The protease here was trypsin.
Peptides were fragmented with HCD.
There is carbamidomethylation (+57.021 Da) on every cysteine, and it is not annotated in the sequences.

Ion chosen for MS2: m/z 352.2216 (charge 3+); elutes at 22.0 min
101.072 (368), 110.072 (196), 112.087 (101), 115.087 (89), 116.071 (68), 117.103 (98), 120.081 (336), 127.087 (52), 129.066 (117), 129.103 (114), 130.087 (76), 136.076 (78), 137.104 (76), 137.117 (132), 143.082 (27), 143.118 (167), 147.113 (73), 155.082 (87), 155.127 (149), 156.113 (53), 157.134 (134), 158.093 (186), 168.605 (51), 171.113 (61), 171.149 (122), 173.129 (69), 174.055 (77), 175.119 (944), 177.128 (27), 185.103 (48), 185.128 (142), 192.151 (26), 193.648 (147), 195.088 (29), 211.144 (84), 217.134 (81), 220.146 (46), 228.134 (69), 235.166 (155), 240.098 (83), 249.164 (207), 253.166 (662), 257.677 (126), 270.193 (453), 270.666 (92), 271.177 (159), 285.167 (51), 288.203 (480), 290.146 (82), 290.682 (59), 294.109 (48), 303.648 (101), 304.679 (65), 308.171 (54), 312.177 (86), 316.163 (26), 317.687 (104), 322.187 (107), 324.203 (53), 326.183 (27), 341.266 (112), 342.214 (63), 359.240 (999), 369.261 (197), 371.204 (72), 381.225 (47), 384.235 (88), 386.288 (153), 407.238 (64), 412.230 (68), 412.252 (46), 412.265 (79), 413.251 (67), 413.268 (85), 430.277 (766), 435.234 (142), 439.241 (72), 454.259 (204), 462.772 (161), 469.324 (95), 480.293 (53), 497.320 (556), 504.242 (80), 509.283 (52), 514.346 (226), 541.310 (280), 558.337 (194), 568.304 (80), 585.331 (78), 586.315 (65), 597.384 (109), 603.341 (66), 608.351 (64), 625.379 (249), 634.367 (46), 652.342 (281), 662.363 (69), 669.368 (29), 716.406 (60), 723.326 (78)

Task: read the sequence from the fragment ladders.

For precursor m/z 352.2216 and charge 3+: neutral mass 1053.643 Da.

y-ion series, C-terminus onward, starting at 19.018 (water plus a proton):
y1 175.119: +156.101 = R
y2 288.203: +113.084 = L/I
y3 359.240: +71.037 = A
y4 430.277: +71.037 = A
y5 558.337: +128.060 = Q
Spacing between the final y ion and MH+: 496.31 = a gap, left open

b fragments, read from the N-terminus, starting with one proton (1.007):
b2 270.193: +269.186 = possibly L/I + R (order not shown)
b3 369.261: +99.068 = V
b4 497.320: +128.059 = Q
b5 625.379: +128.059 = Q

Result: (269.186 Da)VQQAALR, incomplete where a mass is shown. L is written for L/I.

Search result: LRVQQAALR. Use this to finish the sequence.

269.186 Da is LR, whose residues add up to 269.185.
The peptide's calculated mass is 1053.641 Da.

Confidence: very strong, 99%
Ion assignments:
y3	359.240
y1	175.119
y4	430.277
b2-NH3	253.166
b4	497.320
y2	288.203
b2	270.193
immonium Q	101.072
y5-NH3	541.310
b5	625.379
b4^2+	249.164
b3	369.261
y5	558.337
y1-NH3	158.093
y8-NH3^2+	462.772
y2-NH3	271.177
int(AL)	185.128
int(AL-CO)	157.134
a3	341.266
a5	597.384
immonium R-NH3	112.087
a4	469.324
int(AA-CO)	115.087
int(RVQ)	384.235
y4-H2O	412.265
int(VQ)	228.134
y4-NH3	413.251
b5-NH3^2+	304.679
b5-NH3	608.351
y3-NH3	342.214
b4-NH3	480.293
b2-NH3^2+	127.087
y6-NH3	669.368
int(AA)	143.082